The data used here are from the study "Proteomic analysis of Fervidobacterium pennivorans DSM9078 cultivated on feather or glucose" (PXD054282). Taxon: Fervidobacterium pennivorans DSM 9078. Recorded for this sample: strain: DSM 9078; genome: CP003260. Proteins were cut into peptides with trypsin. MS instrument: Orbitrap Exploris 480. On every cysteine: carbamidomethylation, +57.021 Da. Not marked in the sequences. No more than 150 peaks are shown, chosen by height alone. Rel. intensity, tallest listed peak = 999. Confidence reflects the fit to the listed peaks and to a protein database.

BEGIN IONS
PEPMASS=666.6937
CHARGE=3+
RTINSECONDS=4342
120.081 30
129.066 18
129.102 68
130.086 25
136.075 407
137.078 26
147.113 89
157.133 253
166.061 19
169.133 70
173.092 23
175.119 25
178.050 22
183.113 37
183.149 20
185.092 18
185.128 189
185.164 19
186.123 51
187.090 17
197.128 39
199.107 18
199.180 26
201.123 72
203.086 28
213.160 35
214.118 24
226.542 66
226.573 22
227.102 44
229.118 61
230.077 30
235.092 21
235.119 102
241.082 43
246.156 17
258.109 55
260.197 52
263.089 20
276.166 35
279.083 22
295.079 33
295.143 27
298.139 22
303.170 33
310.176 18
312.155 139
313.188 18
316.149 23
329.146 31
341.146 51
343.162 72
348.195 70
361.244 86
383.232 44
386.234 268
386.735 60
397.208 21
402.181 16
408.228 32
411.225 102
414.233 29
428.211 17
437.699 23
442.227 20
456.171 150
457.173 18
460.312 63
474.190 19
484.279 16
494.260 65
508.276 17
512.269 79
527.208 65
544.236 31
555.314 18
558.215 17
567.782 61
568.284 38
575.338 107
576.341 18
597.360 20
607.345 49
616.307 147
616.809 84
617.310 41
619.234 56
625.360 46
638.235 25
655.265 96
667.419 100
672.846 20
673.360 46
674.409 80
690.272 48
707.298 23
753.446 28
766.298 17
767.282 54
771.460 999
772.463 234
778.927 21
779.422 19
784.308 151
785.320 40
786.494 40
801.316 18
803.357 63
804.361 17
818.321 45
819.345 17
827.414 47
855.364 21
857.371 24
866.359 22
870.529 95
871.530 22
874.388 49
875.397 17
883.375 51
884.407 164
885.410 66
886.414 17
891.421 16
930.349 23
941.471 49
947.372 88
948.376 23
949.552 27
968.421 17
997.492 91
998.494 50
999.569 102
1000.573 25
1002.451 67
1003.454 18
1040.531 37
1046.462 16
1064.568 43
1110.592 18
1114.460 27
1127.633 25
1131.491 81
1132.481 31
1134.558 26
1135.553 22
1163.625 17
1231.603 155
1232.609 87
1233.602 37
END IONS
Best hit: LDNVVLLPHIGSATYETR
Confidence: confident, 99%
Competing matches: none
Modifications: none
Chemical formula: C89H144N24O28
Calculated monoisotopic mass: 1997.0582 Da
Intensity explained: 21%
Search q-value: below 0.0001
Source protein: Lactate dehydrogenase-like oxidoreductase (Ferpe_0663, H9UB98)
Species: Fervidobacterium pennivorans
Fragment assignments: 175.119: y1 | 276.166: y2 | 884.407: y8 | 997.492: y9 | 1134.558: y10 | 567.782: y10(2+) | 1231.603: y11 | 616.307: y11(2+) | 672.846: y12(2+) | 778.927: y14(2+) | 229.118: b2 | 343.162: b3 | 442.227: b4 | 201.123: a2 | 414.233: a4 | 136.075: imm. Y | 137.078: imm. Y 13C | 568.284: y10(2+) 13C | 616.809: y11(2+) 13C | 617.310: y11(2+) 13C2 | 885.410: y8 13C | 886.414: y8 13C2 | 998.494: y9 13C | 1135.553: y10 13C | 1232.609: y11 13C | 1233.602: y11 13C2